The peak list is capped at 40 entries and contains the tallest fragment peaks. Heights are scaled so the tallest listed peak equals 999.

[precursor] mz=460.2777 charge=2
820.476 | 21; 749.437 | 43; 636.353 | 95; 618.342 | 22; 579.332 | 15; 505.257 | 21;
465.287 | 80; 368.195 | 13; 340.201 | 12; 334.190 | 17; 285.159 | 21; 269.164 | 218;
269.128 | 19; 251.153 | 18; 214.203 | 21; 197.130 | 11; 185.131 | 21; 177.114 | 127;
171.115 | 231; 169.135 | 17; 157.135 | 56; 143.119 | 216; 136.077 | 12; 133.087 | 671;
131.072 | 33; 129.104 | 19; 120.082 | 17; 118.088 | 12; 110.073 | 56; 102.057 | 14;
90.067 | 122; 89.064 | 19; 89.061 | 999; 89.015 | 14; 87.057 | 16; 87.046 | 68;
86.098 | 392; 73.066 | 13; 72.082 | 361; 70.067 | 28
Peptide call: VAIGNPVHL
How sure: firm
Modifications: none
Elemental formula: C42H70N12O11
Calculated mass: 918.5287 Da
Precursor mass error: +13.2 ppm
Share of listed intensity explained: 47%
Bonds covered: 6 of 8
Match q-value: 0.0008
Protein: Zinc finger homeobox protein 3 (ZFHX3, Q15911)
Measured neutral mass: 918.541 Da
Order not shown by the fragments: P6-V7, H8-L9
Marked peaks:
820.476 | 21 y8+; 749.437 | 43 y7+; 636.353 | 95 y6+; 618.342 | 22 n/a; 579.332 | 15 y5+; 505.257 | 21 n/a;
465.287 | 80 y4+; 368.195 | 13 internal-GNPV; 340.201 | 12 n/a; 334.190 | 17 internal-PVH; 285.159 | 21 internal-IGN; 269.164 | 218 y2+;
269.128 | 19 internal-GNP; 251.153 | 18 y2-H2O+; 214.203 | 21 n/a; 197.130 | 11 internal-PV; 185.131 | 21 internal-AI; 177.114 | 127 n/a;
171.115 | 231 b2+; 169.135 | 17 internal-PV-CO; 157.135 | 56 internal-AI-CO; 143.119 | 216 a2+; 136.077 | 12 n/a; 133.087 | 671 n/a;
131.072 | 33 n/a; 129.104 | 19 n/a; 120.082 | 17 n/a; 118.088 | 12 n/a; 110.073 | 56 imm(H); 102.057 | 14 n/a;
90.067 | 122 n/a; 89.064 | 19 n/a; 89.061 | 999 n/a; 89.015 | 14 n/a; 87.057 | 16 imm(N); 87.046 | 68 n/a;
86.098 | 392 imm(L/I); 73.066 | 13 n/a; 72.082 | 361 imm(V); 70.067 | 28 imm(P)

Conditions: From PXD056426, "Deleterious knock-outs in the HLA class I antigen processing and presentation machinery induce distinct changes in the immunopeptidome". Organism: Homo sapiens. The study examines how knocking out single genes of the HLA class I antigen processing and presentation machinery (B2M, TAP1, TAP2, TAPBP, IRF2, PDIA3, ERAP1, GANAB, SPPL3, CANX, CALR) in isogenic HAP1 cells changes the presented immunopeptidome compared with wild type cells. Three biological replicates per clone were immunoprecipitated for HLA-I peptides and measured by DDA and DIA, alongside shotgun proteomics. Sample conditions: strain: HAP1; material: cultured cells; extract: HLA class I immunopeptides (W6/32 immunoprecipitation). Which protease was used? None; the peptides were measured undigested. Peptides were fragmented with HCD and the spectra were recorded on Q Exactive HF.